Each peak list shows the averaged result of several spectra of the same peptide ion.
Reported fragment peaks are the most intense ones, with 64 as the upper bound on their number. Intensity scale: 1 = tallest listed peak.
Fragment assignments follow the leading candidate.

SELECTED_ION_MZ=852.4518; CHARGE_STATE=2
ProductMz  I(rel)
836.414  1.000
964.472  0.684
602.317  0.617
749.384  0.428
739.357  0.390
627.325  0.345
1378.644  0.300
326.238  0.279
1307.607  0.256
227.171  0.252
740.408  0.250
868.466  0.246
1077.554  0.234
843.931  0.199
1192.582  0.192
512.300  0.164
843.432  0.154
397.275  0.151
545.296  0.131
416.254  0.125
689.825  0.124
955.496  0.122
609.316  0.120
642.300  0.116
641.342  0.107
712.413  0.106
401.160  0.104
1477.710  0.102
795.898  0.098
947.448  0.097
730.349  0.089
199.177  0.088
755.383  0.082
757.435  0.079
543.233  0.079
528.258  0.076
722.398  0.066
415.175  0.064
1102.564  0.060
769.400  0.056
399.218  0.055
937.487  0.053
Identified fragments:
416.254,y3
545.296,y4
602.317,y5
749.384,y6
836.414,y7
964.472,y8
1077.554,y9
1192.582,y10
1307.607,y11
1378.644,y12
689.825,y12(2+)
1477.710,y13
739.357,y13(2+)
795.898,y14(2+)
227.171,b2
326.238,b3
397.275,b4
512.300,b5
627.325,b6
740.408,b7
868.466,b8
955.496,b9
1102.564,b10
947.448,y8-NH3
730.349,y13-H2O(2+)
609.316,b6-H2O
722.398,b7-H2O
937.487,b9-H2O
199.177,a2
712.413,a7
843.432,parent-H2O(2+)
843.931,parent-NH3(2+)
399.218,LVAD internal
401.160,VADD internal
415.175,ADDL internal
Peptide: LLVADDLQSFGEQLR
ID confidence: 99%
PTMs: none; Share of listed intensity explained: 93%; Bond coverage: 12 of 14

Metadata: Sample species: Zea mays. Spectra were acquired by CID fragmentation.